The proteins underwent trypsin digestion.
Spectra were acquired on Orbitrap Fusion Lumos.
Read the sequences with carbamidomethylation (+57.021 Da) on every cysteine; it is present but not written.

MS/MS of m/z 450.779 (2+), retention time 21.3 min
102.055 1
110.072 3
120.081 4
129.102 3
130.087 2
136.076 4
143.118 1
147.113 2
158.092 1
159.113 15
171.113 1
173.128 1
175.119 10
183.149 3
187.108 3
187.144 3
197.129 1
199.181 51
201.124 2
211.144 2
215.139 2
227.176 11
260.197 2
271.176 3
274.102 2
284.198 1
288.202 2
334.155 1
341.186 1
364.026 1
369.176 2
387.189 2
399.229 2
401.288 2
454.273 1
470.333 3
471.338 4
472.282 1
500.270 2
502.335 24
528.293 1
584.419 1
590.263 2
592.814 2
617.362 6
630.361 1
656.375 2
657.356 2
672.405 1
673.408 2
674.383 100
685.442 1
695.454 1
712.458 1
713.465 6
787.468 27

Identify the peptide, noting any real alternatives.
1. LLGDTLLR (99%)

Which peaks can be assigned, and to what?
ion	m/z
internal LG-CO	143.118
y1-NH3+	158.092
internal LG	171.113
y1+	175.119
internal TL-CO	187.144
internal TL-H2O	197.129
a2+	199.181
internal TL	215.139
b2+	227.176
y2-NH3+	271.176
internal GDT	274.102
b3+	284.198
y2+	288.202
internal LGDT	387.189
y3+	401.288
b5+	500.270
y4+	502.335
y5+	617.362
y6-H2O+	656.375
y6-NH3+	657.356
y6+	674.383
y7+	787.468

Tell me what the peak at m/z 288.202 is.
The ion at m/z 288.202 is y2+, corresponding to the last 2 residues (LR), charge 1+.

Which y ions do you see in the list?
y1, y2, y3, y4, y5, y6 and y7.

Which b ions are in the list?
b2, b3 and b5.

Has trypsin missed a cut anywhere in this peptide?
No, none.